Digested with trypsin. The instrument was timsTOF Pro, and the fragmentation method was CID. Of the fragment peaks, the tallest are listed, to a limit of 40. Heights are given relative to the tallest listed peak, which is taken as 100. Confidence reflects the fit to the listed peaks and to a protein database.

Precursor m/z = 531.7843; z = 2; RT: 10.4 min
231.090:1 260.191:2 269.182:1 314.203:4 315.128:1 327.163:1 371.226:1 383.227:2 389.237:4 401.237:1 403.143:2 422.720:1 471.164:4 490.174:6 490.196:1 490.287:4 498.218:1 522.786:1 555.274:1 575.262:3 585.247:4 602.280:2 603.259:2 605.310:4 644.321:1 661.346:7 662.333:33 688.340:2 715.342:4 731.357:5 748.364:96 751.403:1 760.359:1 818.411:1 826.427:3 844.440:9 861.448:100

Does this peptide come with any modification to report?
Yes: deamidation on N6.

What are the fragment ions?
389.237: y3+ +ELK, 490.287: y4+ +T, 605.310: y5+ +N(deam), 662.333: y6+ +G, 314.203: b3+ +SLL, 401.237: b4+ +S, 371.226: y3-H2O+, 644.321: y6-H2O+, 731.357: y7-H2O+, 844.440: y8-H2O+, 422.720: y8-H2O++, 383.227: b4-H2O+, 555.274: b6-H2O+, 403.143: GN(deam)TE internal

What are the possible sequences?
SLLSGN(deam)TELK
Confidence: almost certain, 99%

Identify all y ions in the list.
y3, y4, y5 and y6.

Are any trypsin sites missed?
Zero.

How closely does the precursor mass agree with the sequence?
Expected m/z 531.7875; deviation -6.0 ppm.